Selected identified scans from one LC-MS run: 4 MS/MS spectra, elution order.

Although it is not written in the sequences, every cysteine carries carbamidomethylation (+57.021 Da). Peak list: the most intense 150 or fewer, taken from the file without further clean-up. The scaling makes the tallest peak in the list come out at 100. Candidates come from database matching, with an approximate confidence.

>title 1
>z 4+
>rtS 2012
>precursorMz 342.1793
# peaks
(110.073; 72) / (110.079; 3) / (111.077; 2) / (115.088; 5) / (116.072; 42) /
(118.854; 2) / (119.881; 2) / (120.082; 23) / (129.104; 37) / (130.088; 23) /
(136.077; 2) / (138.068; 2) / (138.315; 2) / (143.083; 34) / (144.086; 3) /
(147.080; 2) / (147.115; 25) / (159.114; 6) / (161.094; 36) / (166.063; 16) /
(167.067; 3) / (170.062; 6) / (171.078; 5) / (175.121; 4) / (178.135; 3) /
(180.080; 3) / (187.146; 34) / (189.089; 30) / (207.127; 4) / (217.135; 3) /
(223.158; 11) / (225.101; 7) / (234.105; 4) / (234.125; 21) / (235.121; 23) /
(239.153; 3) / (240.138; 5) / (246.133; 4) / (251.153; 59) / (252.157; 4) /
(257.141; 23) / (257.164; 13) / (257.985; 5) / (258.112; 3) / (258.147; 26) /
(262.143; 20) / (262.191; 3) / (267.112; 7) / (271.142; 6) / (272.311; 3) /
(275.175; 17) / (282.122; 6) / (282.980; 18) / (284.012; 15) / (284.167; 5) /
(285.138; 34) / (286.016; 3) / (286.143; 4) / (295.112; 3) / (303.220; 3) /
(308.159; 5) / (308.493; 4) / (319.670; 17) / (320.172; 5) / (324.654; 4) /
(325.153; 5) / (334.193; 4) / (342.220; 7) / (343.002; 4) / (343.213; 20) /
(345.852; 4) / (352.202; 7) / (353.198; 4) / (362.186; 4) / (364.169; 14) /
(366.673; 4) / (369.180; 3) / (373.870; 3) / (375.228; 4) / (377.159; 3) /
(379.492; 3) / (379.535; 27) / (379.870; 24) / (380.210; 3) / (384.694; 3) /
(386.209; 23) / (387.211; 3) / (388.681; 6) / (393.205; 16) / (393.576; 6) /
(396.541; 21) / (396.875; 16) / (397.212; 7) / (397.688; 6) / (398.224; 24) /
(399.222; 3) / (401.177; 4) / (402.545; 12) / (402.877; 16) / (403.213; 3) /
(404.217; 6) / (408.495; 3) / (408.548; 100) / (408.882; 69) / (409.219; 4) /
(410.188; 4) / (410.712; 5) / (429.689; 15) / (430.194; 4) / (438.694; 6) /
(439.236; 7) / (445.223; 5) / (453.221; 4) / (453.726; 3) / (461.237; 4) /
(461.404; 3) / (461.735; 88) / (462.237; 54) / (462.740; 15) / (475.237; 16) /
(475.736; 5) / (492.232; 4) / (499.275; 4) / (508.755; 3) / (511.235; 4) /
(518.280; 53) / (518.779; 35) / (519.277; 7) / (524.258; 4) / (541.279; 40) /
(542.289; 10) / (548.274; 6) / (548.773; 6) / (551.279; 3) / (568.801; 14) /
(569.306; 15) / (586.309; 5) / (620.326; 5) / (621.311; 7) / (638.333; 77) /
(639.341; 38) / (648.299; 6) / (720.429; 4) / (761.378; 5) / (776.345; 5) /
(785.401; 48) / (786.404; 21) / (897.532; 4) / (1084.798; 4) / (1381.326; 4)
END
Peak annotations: 110.073 = H immonium; 111.077 = H immonium isotope; 115.088 = a1; 120.082 = F immonium; 129.104 = y1-H2O; 130.088 = y1-NH3; 143.083 = b1; 144.086 = b1 isotope; 147.115 = y1; 161.094 = internal ST-CO; 171.078 = internal ST-H2O; 189.089 = internal ST; 207.127 = internal PH-CO; 223.158 = internal LH-CO; 235.121 = internal PH; 251.153 = internal LH; 252.157 = internal LH isotope; 257.141 = internal HF-CO; 257.164 = y2-H2O; 258.112 = internal EQ; 258.147 = y2-NH3; 267.112 = internal HE; 271.142 = y4++; 275.175 = y2; 285.138 = internal HF; 286.143 = internal HF isotope; 308.159 = y7+++; 308.493 = y7+++ isotope; 319.670 = y5++; 320.172 = y5++ isotope; 334.193 = internal TLH-H2O; 345.852 = y8+++; 352.202 = internal TLH; 379.535 = y9+++; 379.870 = y9+++ isotope; 384.694 = y6-NH3++; 386.209 = y3-H2O; 387.211 = y3-H2O isotope; 393.205 = y6++; 398.224 = internal LHF; 404.217 = y3; 408.548 = y10+++; 408.882 = y10+++ isotope; 409.219 = y10+++ 2nd isotope; 439.236 = internal STLH; 453.221 = y7-NH3++; 453.726 = y7-NH3++ isotope; 461.735 = y7++; 462.237 = y7++ isotope; 462.740 = y7++ 2nd isotope; 499.275 = internal TLHF; 511.235 = internal FPHE; 518.280 = y8++; 518.779 = y8++ isotope; 519.277 = y8++ 2nd isotope; 541.279 = y4; 568.801 = y9++; 569.306 = y9++ isotope; 620.326 = y5-H2O; 621.311 = y5-NH3; 638.333 = y5; 639.341 = y5 isotope; 785.401 = y6; 786.404 = y6 isotope
Best candidate: [+43.0058]-VSTLHFPHEQK, firm, 99%
Elemental formula: C61H92N18O18 | Bond coverage: 10 of 10 | Order not shown by the fragments: none

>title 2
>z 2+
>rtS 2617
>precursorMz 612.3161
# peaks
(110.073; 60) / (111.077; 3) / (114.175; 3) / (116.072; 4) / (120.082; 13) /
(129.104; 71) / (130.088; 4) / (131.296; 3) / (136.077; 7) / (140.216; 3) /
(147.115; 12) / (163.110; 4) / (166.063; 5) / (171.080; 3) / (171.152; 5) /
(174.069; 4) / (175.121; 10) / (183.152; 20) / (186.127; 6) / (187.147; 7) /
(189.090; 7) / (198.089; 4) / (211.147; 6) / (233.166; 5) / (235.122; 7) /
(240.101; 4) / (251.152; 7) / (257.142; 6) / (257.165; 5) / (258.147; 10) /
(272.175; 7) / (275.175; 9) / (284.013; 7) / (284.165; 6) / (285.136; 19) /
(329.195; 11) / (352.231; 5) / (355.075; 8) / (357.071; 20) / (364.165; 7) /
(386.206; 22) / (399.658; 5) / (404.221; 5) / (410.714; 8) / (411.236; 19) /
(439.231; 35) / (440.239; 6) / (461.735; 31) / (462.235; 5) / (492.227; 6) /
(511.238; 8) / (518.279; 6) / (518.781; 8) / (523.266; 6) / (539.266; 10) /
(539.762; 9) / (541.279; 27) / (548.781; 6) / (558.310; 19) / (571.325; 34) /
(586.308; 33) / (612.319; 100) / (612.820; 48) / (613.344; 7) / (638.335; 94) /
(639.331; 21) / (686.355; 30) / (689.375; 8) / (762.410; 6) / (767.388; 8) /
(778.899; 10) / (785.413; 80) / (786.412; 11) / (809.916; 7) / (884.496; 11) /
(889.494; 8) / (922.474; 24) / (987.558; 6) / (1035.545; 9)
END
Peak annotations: 110.073 = H immonium; 111.077 = H immonium isotope; 120.082 = F immonium; 129.104 = y1-H2O; 130.088 = y1-NH3; 147.115 = y1; 171.080 = b2-H2O; 189.090 = b2; 235.122 = internal PH; 251.152 = internal LH; 257.142 = internal HF-CO; 257.165 = y2-H2O; 258.147 = y2-NH3; 275.175 = y2; 284.165 = b3-H2O; 285.136 = internal HF; 364.165 = internal PHE; 386.206 = y3-H2O; 404.221 = y3; 410.714 = b7++; 439.231 = b4; 461.735 = y7++; 462.235 = y7++ isotope; 492.227 = internal PHEQ; 511.238 = internal FPHE; 518.279 = y8++; 523.266 = y4-H2O; 539.266 = b9++; 541.279 = y4; 558.310 = a5; 586.308 = b5; 612.319 = p++; 612.820 = p++ isotope; 638.335 = y5; 767.388 = y6-H2O; 1035.545 = y8
Best candidate: STLHFPHEQK, firm, 99%
Elemental formula: C55H82N16O16 | Bond coverage: 8 of 9 | Order not shown by the fragments: S1-T2

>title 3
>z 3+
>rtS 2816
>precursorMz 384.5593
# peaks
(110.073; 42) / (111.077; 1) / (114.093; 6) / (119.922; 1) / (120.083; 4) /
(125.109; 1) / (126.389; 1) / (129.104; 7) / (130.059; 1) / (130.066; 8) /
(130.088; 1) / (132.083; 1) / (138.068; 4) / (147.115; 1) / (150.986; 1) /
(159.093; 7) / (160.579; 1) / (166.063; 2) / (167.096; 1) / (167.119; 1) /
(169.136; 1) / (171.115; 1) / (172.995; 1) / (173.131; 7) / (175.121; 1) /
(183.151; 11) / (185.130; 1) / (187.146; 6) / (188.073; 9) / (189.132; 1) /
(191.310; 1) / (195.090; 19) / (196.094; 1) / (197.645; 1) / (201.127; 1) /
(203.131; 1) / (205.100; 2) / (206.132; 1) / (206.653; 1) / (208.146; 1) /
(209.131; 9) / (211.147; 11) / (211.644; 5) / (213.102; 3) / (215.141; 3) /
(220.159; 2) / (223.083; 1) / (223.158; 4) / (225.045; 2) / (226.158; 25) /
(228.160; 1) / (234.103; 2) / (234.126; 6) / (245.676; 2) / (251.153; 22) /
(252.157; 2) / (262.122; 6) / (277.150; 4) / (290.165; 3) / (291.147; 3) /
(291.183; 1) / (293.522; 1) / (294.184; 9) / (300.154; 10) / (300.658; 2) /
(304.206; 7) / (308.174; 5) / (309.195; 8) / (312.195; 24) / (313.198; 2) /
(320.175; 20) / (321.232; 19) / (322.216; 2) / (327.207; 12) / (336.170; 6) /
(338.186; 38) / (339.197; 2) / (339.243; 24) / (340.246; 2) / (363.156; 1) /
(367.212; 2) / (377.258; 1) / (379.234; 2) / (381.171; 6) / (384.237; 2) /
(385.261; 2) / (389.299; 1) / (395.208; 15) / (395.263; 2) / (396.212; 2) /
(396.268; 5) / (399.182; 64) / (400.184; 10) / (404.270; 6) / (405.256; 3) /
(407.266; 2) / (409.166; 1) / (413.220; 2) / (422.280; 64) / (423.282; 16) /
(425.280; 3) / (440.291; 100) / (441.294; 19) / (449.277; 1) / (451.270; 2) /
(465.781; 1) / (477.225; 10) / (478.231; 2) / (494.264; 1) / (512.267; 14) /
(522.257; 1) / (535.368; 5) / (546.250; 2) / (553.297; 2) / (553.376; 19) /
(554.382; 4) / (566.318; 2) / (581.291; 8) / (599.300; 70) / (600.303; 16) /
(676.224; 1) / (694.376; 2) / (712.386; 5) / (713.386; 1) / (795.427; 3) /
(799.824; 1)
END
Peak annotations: 110.073 = H immonium; 111.077 = H immonium isotope; 159.093 = W immonium; 167.096 = internal HG-CO; 173.131 = internal LS-CO; 183.151 = internal PL-CO; 187.146 = internal LT-CO; 195.090 = internal HG; 196.094 = internal HG isotope; 201.127 = internal LS; 205.100 = y1; 208.146 = b2-H2O; 209.131 = b2-NH3; 211.147 = internal PL; 211.644 = b4-H2O++; 215.141 = internal LT; 223.158 = internal LH-CO; 226.158 = b2; 251.153 = internal LH; 252.157 = internal LH isotope; 262.122 = y2; 291.147 = y5-H2O++; 300.154 = y5++; 300.658 = y5++ isotope; 308.174 = internal LHG; 312.195 = b6-NH3++; 320.175 = internal SLH-H2O; 321.232 = b3-H2O; 322.216 = b3-NH3; 338.186 = internal SLH; 339.243 = b3; 340.246 = b3 isotope; 381.171 = y3-H2O; 395.208 = internal SLHG; 396.212 = internal SLHG isotope; 399.182 = y3; 400.184 = y3 isotope; 422.280 = b4-H2O; 423.282 = b4-H2O isotope; 425.280 = internal PLTL; 440.291 = b4; 441.294 = b4 isotope; 451.270 = internal LSLH; 465.781 = b9-NH3++; 512.267 = y4; 535.368 = b5-H2O; 553.376 = b5; 554.382 = b5 isotope; 581.291 = y5-H2O; 599.300 = y5; 600.303 = y5 isotope; 694.376 = y6-H2O; 712.386 = y6; 713.386 = y6 isotope; 795.427 = y7-H2O
Best candidate: KPLTLSLHGW, firm, 99%
Elemental formula: C55H86N14O13 | Bond coverage: 8 of 9 | Order not shown by the fragments: K1-P2

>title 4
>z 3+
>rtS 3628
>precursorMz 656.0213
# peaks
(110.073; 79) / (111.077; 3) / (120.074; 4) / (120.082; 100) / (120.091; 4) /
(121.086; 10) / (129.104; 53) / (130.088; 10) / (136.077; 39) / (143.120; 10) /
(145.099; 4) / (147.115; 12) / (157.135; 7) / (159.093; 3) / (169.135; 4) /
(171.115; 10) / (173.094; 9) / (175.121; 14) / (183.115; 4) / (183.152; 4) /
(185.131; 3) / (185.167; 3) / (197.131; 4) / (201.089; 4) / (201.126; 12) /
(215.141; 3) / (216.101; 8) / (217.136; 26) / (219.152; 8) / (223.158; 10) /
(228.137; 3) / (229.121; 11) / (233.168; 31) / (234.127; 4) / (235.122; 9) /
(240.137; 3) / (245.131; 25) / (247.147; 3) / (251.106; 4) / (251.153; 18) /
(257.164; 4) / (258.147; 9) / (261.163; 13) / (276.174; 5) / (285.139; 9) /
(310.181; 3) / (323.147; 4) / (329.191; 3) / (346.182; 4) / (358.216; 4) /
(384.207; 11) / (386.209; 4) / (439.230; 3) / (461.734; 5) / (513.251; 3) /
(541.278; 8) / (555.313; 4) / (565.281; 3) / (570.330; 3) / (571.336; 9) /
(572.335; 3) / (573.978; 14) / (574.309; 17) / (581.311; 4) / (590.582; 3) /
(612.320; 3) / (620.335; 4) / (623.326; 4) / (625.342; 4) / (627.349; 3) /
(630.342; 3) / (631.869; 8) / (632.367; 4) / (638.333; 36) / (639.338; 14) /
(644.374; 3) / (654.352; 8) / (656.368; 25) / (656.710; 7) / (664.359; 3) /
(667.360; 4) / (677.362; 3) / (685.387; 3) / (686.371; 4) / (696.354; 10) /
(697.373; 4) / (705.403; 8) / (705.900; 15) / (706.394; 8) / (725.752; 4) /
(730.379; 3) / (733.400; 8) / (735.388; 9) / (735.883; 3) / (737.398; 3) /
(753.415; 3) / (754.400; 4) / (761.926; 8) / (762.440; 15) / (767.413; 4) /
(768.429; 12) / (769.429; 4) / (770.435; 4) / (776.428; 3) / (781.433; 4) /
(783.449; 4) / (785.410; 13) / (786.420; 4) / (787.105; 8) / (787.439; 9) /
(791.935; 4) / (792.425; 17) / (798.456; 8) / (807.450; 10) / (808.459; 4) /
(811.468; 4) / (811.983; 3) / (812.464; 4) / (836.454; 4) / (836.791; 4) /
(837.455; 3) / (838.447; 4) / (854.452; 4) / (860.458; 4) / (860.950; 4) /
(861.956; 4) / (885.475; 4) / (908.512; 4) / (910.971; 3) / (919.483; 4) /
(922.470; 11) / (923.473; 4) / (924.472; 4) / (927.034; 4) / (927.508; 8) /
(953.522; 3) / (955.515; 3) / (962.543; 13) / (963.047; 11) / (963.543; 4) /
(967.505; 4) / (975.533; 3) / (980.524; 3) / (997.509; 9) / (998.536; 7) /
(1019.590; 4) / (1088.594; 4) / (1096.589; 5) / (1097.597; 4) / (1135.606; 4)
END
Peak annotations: 110.073 = H immonium; 111.077 = H immonium isotope; 120.082 = F immonium; 121.086 = F immonium isotope; 129.104 = y1-H2O; 130.088 = y1-NH3; 147.115 = y1; 219.152 = a2; 247.147 = b2; 257.164 = y2-H2O; 258.147 = y2-NH3; 384.207 = b3; 386.209 = y3-H2O; 461.734 = y7++; 541.278 = y4; 573.978 = y14+++; 574.309 = y14+++ isotope; 612.320 = y10++; 638.333 = y5; 639.338 = y5 isotope; 644.374 = b5; 735.388 = y12++; 735.883 = y12++ isotope; 785.410 = y6; 786.420 = y6 isotope; 791.935 = y13++; 812.464 = b7-H2O; 860.458 = y14++; 922.470 = y7; 923.473 = y7 isotope; 924.472 = y7 2nd isotope
Best candidate: FVHLFVSTLHFPHEQK, good, 90%
Elemental formula: C95H136N24O22 | Bond coverage: 10 of 15 | Order not shown by the fragments: F1-V2, S7-L9, H13-Q15

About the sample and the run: Organism of origin: Homo sapiens. Precursor fragmentation: HCD.